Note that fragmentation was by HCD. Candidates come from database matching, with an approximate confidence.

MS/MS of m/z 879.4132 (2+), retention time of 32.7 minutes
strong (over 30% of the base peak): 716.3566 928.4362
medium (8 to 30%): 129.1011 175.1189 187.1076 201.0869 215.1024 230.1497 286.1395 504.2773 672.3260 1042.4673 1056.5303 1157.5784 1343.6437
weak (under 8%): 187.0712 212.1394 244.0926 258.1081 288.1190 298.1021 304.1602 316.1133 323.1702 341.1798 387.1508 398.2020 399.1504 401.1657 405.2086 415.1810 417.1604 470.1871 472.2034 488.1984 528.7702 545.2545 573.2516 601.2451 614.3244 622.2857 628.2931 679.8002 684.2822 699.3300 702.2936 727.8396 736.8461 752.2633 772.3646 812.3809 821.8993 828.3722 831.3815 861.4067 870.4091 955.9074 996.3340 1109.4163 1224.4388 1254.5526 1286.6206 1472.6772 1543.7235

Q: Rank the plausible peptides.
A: {"N(deam)VAEGETKPDPDVTER": "99%"}

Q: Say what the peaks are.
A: {"716.3566": "y6", "928.4362": "y8", "504.2773": "y4", "215.1024": "b2", "187.1076": "a2", "286.1395": "b3", "1157.5784": "y10", "230.1497": "internal TK", "1343.6437": "y12", "1056.5303": "y9", "175.1189": "y1", "1042.4673": "b10", "201.0869": "internal AE", "672.3260": "y12++", "258.1081": "internal AEG", "772.3646": "y14++", "472.2034": "b5", "736.8461": "y13++", "405.2086": "y3", "415.1810": "b4", "601.2451": "b6", "1472.6772": "y13", "1286.6206": "y11", "821.8993": "y15++", "288.1190": "internal GET", "387.1508": "internal AEGE", "831.3815": "y7", "1254.5526": "b12", "702.2936": "b7", "528.7702": "y9++", "212.1394": "internal TK-H2O", "187.0712": "internal EG", "417.1604": "internal EGET", "316.1133": "internal EGE", "870.4091": "precursor-H2O++", "1543.7235": "y14", "699.3300": "y6-NH3", "298.1021": "internal EGE-H2O", "573.2516": "a6", "727.8396": "b14++", "341.1798": "internal KPD", "684.2822": "b7-H2O", "812.3809": "b8-H2O", "304.1602": "y2"}

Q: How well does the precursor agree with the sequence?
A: Calculation gives m/z 879.4130, hence an error of +0.2 ppm.

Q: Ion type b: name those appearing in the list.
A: b2, b3, b4, b5, b6, b7, b10, b12 and b14.

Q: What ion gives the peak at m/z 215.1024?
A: At m/z 215.1024: b2, corresponding to the first 2 residues (NV), charge 1+.